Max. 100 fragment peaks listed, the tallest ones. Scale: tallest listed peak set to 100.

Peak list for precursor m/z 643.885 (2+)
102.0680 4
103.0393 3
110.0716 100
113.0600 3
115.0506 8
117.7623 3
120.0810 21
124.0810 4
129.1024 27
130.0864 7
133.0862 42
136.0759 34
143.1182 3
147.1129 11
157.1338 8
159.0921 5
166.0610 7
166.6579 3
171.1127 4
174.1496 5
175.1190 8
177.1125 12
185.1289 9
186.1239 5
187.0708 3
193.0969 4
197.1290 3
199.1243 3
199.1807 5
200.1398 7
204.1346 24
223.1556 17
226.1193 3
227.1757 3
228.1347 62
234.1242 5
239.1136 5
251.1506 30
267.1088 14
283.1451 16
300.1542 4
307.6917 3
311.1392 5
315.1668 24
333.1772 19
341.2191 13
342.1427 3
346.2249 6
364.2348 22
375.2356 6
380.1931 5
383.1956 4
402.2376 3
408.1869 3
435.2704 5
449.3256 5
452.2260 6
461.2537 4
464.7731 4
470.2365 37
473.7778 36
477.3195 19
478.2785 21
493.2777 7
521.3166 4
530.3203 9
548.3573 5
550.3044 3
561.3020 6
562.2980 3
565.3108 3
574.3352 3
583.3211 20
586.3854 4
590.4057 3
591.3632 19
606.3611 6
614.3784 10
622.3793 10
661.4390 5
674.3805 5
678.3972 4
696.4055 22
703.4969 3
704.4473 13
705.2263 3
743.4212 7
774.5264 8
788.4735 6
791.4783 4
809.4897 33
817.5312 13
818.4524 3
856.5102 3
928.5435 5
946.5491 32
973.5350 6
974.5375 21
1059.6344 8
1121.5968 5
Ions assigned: 147.1129 (y1) | 204.1346 (y2) | 333.1772 (y3) | 470.2365 (y4) | 583.3211 (y5) | 696.4055 (y6) | 809.4897 (y7) | 946.5491 (y8) | 473.7778 (y8++) | 1059.6344 (y9) | 530.3203 (y9++) | 115.0506 (b1) | 228.1347 (b2) | 341.2191 (b3) | 478.2785 (b4) | 591.3632 (b5) | 704.4473 (b6) | 817.5312 (b7) | 129.1024 (y1-H2O) | 130.0864 (y1-NH3) | 186.1239 (y2-H2O) | 315.1668 (y3-H2O) | 452.2260 (y4-H2O) | 565.3108 (y5-H2O) | 678.3972 (y6-H2O) | 791.4783 (y7-H2O) | 928.5435 (y8-H2O) | 464.7731 (y8-H2O++) | 521.3166 (y9-H2O++) | 200.1398 (a2) | 187.0708 (int. EG) | 199.1807 (int. LL-CO) | 223.1556 (int. LH-CO) | 227.1757 (int. LL) | 239.1136 (int. HE-CO) | 251.1506 (int. LH) | 267.1088 (int. HE) | 364.2348 (int. LLH) | 380.1931 (int. LHE) | 477.3195 (int. LLHL) | 493.2777 (int. LLHE) | 110.0716 (imm. H)
Assignment: [Carbamyl]-ALLHLLLHEGK
Conf.: almost certain, 99%
Modifications: carbamylation on the N-terminus
Elemental formula: C59H99N17O15
Calculated mass: 1285.7507 Da
Bonds covered: 10 of 10
Measured neutral mass: 1285.755 Da
Residues the ladder does not order: none

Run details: Sample species: Homo sapiens. Sample conditions: clinical group: histologically normal; time: adult; material: esophagus; extract: basic reversed-phase peptide fractionation; method: basic reversed-phase fractionation, LTQ Orbitrap Velos; fraction: 01. The fragments were produced by HCD.